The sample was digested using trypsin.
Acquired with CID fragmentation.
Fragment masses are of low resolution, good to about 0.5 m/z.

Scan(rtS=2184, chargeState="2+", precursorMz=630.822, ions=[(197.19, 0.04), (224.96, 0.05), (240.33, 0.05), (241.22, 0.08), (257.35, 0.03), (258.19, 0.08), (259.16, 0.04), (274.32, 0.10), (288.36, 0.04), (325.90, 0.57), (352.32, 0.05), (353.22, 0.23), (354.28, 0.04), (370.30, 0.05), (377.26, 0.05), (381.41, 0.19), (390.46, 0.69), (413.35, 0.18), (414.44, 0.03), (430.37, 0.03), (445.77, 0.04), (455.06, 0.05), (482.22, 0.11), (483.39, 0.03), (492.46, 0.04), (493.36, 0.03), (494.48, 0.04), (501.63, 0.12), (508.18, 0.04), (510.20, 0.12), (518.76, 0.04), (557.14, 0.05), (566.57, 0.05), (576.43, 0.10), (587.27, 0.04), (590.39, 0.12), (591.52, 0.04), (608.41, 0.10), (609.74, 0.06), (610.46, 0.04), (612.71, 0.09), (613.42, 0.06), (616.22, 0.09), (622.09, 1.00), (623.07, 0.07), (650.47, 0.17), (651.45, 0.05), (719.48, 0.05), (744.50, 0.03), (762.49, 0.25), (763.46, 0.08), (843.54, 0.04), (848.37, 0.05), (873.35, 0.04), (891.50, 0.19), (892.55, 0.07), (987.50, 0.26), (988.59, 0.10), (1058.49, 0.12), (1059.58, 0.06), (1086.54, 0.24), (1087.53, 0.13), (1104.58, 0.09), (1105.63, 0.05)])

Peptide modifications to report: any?
Yes, it carries cyclisation to pyroglutamate on the N-terminus.

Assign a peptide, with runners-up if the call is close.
{"[Gln->pyro-Glu]-QLQEEGYRVR": 0.99}

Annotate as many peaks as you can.
197.19 a2, 274.32 y2, 325.90 y5²⁺, 353.22 b3, 354.28 b3+i, 381.41 y6-H2O²⁺, 390.46 y6²⁺, 413.35 y3-NH3, 414.44 y3-NH3+i, 430.37 y3, 482.22 b4, 483.39 b4+i, 518.76 y8²⁺, 576.43 y4-NH3, 622.09 precursor-H2O²⁺, 650.47 y5, 651.45 y5+i, 762.49 y6-NH3, 763.46 y6-NH3+i, 891.50 y7-NH3, 892.55 y7-NH3+i, 987.50 b8, 988.59 b8+i, 1086.54 b9, 1087.53 b9+i

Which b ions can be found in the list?
b3, b4, b8 and b9.